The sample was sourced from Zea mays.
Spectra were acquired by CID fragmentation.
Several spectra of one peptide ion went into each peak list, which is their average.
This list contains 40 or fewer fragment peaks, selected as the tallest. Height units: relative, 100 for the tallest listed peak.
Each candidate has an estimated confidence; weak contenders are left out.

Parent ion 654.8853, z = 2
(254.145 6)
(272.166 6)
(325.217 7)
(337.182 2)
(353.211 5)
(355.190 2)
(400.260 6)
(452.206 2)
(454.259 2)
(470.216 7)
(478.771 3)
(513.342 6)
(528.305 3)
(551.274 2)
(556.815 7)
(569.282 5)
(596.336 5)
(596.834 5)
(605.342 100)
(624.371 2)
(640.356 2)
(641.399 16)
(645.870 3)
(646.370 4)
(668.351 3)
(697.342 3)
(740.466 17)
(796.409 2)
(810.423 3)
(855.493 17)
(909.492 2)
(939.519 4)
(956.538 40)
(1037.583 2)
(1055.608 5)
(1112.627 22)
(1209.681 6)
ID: VPGVTDVQLKPR [very strong]
Formula: C58H101N17O17
Calculated monoisotopic mass: 1307.7561 Da
Intensity explained: 97%
Cleavages seen: 10 of 11
Residues the ladder does not order: P11-R12
Labelled peaks: b3 at 254.145, y2 at 272.166, a4 at 325.217, b4 at 353.211, int PGVT at 355.190, y3 at 400.260, b5 at 454.259, int PGVTD at 470.216, y8++ at 478.771, y4 at 513.342, y9++ at 528.305, b6-H2O at 551.274, y10++ at 556.815, b6 at 569.282, y11-H2O++ at 596.336, y11-NH3++ at 596.834, y11++ at 605.342, y5-NH3 at 624.371, a7 at 640.356, y5 at 641.399, parent-H2O++ at 645.870, parent-NH3++ at 646.370, b7 at 668.351, y6 at 740.466, b8 at 796.409, y7 at 855.493, b9 at 909.492, y8-NH3 at 939.519, y8 at 956.538, b10 at 1037.583, y9 at 1055.608, y10 at 1112.627, y11 at 1209.681